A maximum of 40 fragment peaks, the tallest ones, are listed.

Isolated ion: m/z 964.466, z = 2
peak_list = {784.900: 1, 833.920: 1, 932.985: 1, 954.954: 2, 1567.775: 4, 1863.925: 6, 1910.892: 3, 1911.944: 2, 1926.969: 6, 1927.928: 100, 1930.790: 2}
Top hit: NM(ox)VPFDDKSPFTTSGIR
Posterior probability: 60%
Also possible: anything else (40%)
Observed mass: 1926.917 Da
Identified fragments: 833.920 is y15 2+, 1567.775 is y14, 1927.928 is prec

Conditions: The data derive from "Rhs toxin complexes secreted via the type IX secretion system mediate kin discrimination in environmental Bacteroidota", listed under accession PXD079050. Organism: Chryseobacterium nematophagum. Sample conditions: material: culture supernatant (secreted proteins); time: overnight culture; extract: TCA precipitation. Proteins were digested with trypsin. Instrument used: timsTOF HT.